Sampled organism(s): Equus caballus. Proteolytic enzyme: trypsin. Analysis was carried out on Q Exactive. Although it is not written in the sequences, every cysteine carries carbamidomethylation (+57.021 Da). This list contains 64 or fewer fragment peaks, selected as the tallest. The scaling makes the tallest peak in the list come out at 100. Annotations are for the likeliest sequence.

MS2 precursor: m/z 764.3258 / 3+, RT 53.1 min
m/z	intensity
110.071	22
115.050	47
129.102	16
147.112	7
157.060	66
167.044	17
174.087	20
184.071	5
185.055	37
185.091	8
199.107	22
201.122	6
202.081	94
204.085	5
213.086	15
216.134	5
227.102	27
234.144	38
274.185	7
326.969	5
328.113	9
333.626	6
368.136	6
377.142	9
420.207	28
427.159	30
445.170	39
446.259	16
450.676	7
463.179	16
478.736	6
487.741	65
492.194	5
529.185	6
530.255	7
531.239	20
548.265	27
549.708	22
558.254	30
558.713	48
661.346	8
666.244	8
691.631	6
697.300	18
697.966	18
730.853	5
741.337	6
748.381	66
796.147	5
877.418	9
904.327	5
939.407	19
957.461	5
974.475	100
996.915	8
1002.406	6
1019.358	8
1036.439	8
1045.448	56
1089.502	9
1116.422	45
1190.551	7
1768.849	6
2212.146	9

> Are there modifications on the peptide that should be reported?
No.

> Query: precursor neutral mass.
2289.956 Da, found by subtracting 1.00728 from the m/z and multiplying the difference by 3.

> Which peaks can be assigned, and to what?
- y1, 147.11
- y2, 234.14
- y4, 420.21
- y5, 548.27
- y6, 661.35
- y7, 748.38
- y8, 877.42
- y9, 974.48
- y9++, 487.74
- y10, 1089.50
- y11, 1190.55
- y17++, 939.41
- y18++, 996.92
- y19++, 1045.45
- y19+++, 697.30
- b2, 202.08
- b5, 529.19
- y1-H2O, 129.10
- y2-H2O, 216.13
- y5-H2O, 530.26
- y5-NH3, 531.24
- y9-H2O++, 478.74
- y19-H2O++, 1036.44
- b2-H2O, 184.07
- b2-NH3, 185.06
- a2, 174.09
- internal-PD-CO, 185.09
- internal-PE-CO, 199.11
- internal-SL, 201.12
- internal-PD, 213.09
- internal-PE, 227.10
- internal-PDD, 328.11
- internal-PDDSNH, 666.24
- imm. H, 110.07

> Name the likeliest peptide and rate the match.
SNPDDSNHSFTDPESLQGESK (confident)